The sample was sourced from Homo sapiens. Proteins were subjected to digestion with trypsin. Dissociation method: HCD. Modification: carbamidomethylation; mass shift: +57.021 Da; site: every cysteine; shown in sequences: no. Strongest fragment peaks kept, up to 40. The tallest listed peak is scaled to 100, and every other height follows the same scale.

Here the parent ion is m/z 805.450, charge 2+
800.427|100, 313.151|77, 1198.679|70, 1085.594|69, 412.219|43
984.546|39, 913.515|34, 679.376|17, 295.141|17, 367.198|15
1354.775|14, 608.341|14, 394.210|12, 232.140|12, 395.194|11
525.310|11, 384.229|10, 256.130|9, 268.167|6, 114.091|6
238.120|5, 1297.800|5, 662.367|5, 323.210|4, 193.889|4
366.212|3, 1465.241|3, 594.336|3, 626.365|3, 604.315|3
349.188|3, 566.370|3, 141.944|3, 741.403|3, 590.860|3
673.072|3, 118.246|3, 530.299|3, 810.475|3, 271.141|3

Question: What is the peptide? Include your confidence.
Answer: (ac)-VNGVLTALPVSVADGR (prob. 99%)

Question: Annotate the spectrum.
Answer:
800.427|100 y8, 313.151|77 b3, 1198.679|70 y12, 1085.594|69 y11, 412.219|43 b4
984.546|39 y10, 913.515|34 y9, 679.376|17 b7-H2O, 295.141|17 b3-H2O, 367.198|15 unknown
1354.775|14 y14, 608.341|14 b6-H2O, 394.210|12 b4-H2O, 232.140|12 y2, 395.194|11 b4-NH3
525.310|11 b5, 384.229|10 unknown, 256.130|9 b2, 268.167|6 unknown, 114.091|6 a1
238.120|5 b2-H2O, 1297.800|5 unknown, 662.367|5 unknown, 323.210|4 unknown, 193.889|4 unknown
366.212|3 unknown, 1465.241|3 unknown, 594.336|3 unknown, 626.365|3 unknown, 604.315|3 unknown
349.188|3 unknown, 566.370|3 unknown, 141.944|3 unknown, 741.403|3 unknown, 590.860|3 unknown
673.072|3 unknown, 118.246|3 unknown, 530.299|3 unknown, 810.475|3 b8, 271.141|3 internal NGV

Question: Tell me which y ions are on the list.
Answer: y2, y8, y9, y10, y11, y12 and y14.

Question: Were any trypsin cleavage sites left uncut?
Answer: No missed sites.

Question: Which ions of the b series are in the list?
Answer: b2, b3, b4, b5 and b8.

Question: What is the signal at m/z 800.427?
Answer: The identity of the m/z 800.427 peak is y8: the last 8 residues (PVSVADGR), charge 1+.